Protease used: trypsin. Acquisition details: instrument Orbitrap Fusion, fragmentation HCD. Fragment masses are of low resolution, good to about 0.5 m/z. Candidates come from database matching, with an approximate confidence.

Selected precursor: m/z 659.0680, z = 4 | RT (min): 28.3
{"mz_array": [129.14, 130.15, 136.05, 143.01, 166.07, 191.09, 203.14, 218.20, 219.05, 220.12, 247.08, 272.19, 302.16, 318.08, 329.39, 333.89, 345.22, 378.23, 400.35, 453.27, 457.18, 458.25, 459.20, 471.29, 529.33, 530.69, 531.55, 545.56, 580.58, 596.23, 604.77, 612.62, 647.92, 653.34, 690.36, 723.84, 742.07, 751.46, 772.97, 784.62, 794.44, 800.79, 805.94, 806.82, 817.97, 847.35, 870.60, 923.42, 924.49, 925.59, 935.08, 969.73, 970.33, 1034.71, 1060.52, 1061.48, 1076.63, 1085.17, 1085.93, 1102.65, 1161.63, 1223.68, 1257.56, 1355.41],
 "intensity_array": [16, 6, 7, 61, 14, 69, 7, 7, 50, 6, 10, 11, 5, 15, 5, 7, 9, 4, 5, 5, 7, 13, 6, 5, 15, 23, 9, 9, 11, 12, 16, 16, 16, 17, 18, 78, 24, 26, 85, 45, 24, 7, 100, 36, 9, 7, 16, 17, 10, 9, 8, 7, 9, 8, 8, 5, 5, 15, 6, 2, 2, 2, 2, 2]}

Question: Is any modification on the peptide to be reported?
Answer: Yes. Modification entry: oxidation on M4.

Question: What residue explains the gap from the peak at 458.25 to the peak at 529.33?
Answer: That is a gap of 71.08, so it matches alanine (A) (residue mass 71.04).

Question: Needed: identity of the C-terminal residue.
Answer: Arginine (R).

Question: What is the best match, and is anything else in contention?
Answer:
  SMVM[+15.9949]TEAQKESTAYHEAGHAIIGR (near certain, 99%)

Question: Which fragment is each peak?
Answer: 136.05 -> imm Y; 191.09 -> a(2); 219.05 -> b(2); 318.08 -> b(3); 333.89 -> y(6)++; 345.22 -> y(3); 458.25 -> y(4); 529.33 -> y(5); 530.69 -> y(10)++; 580.58 -> y(16)+++; 612.62 -> y(11)++; 647.92 -> y(12)++; 723.84 -> y(20)+++; 742.07 -> y(14)++; 772.97 -> y(21)+++; 794.44 -> y(8); 805.94 -> y(22)+++; 870.60 -> y(16)++; 923.42 -> y(9); 924.49 -> y(9) 13C; 970.33 -> y(18)++; 1034.71 -> y(19)++; 1060.52 -> y(10); 1061.48 -> y(10) 13C; 1085.17 -> y(20)++; 1223.68 -> y(11)

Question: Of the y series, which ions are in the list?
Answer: y3, y4, y5, y6, y8, y9, y10, y11, y12, y14, y16, y18, y19, y20, y21 and y22.

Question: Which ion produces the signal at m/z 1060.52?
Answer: At m/z 1060.52: y(10), corresponding to the last 10 residues (HEAGHAIIGR), charge 1+.